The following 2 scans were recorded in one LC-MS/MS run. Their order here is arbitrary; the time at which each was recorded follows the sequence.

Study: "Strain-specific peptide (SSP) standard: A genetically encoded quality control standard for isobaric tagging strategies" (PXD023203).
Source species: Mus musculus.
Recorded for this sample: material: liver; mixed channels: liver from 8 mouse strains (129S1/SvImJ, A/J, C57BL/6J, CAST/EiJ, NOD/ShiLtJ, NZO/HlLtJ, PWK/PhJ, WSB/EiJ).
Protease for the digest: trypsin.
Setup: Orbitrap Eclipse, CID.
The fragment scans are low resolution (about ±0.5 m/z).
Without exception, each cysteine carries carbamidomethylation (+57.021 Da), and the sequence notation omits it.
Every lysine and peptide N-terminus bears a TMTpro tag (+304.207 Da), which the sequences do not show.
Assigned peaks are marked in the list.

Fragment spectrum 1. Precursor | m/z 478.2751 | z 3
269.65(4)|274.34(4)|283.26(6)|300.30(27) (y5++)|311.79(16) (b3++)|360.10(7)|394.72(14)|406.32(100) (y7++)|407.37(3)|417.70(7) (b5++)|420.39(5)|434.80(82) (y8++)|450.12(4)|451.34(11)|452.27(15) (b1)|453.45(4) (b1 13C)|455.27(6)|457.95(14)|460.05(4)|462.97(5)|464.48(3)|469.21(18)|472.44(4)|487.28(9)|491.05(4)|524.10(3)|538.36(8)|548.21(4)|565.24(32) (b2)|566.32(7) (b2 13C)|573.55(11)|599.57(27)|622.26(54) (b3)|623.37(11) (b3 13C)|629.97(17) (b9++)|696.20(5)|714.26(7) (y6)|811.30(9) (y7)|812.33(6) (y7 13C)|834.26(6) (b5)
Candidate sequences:
#1 FIGPS[+27.9949]PEVVR (90%)
Recorded at 82.4 min

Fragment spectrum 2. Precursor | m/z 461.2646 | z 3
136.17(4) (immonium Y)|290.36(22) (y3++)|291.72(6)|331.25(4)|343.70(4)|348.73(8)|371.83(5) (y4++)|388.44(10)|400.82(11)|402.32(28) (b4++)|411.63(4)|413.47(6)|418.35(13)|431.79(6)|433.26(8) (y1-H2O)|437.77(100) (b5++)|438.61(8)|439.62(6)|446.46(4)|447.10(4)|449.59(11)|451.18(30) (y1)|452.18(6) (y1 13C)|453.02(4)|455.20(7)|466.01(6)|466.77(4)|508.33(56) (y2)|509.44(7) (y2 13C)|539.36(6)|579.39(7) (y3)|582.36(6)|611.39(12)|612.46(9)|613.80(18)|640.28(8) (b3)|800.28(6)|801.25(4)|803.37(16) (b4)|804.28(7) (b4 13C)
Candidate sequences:
#1 MFGYAGK (98%)
Recorded at 69.1 min